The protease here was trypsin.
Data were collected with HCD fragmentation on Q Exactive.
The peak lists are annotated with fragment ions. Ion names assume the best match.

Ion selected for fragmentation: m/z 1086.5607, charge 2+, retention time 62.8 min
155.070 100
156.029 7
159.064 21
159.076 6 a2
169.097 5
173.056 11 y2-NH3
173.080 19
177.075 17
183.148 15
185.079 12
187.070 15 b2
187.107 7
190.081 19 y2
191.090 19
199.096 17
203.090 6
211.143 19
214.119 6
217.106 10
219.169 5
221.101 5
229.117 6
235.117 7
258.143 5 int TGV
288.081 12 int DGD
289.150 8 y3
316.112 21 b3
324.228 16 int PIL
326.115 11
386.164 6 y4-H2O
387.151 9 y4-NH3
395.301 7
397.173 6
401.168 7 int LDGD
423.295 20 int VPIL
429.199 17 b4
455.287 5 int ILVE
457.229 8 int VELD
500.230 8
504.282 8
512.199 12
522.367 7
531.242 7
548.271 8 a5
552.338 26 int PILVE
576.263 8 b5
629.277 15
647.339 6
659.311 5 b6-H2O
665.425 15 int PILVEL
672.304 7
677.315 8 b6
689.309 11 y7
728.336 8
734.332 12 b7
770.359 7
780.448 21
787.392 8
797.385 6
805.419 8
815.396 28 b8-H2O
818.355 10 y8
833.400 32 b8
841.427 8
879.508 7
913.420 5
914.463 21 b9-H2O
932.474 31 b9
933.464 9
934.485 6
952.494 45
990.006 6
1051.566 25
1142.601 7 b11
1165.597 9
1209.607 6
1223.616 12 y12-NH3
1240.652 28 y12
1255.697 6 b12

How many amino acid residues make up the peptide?
21 residues in total.

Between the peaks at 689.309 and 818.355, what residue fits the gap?
The gap is 129.046, which matches glutamate (E), residue mass 129.043.

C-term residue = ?
G, glycine.

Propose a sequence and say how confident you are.
#1 GEELFTGVVPILVELDGDVNG	0.99

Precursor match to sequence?
The expected m/z is 1086.5572, making the error +3.3 ppm.

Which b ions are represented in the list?
b2, b3, b4, b5, b6, b7, b8, b9, b11 and b12.